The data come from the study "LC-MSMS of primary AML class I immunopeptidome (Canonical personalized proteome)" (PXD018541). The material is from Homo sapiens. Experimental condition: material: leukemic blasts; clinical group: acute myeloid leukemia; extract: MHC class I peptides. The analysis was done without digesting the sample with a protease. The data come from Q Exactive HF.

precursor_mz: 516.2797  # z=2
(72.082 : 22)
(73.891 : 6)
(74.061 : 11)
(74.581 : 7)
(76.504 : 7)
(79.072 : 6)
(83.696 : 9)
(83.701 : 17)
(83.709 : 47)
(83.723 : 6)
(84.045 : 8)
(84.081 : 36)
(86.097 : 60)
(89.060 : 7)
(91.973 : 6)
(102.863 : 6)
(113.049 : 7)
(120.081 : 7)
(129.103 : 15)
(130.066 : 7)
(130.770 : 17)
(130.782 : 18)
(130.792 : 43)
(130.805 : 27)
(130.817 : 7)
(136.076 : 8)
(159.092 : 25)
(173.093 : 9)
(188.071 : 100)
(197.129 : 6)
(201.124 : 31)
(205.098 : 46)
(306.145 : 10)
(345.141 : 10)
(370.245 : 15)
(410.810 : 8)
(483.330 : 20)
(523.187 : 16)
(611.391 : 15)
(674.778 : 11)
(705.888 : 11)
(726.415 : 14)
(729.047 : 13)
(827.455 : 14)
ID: KAGIIQDTW
Probability: 0.99
Elemental formula: C47H74N12O14 | Precursor error: +0.1 ppm | Matched intensity: 36% | Bond coverage: 5 of 8 | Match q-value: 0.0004 | Source protein: Ribosome-binding protein 1 (RRBP1, Q9P2E9) | Residues: 677-685
Assigned peaks: 74.061 Imm-T, 84.045 Imm-Q-NH3, 84.081 Imm-K-NH3, 86.097 Imm-L/I, 159.092 Imm-W, 205.098 y1, 306.145 y2, 345.141 int QDT, 370.245 b4, 483.330 b5, 611.391 b6, 726.415 b7, 827.455 b8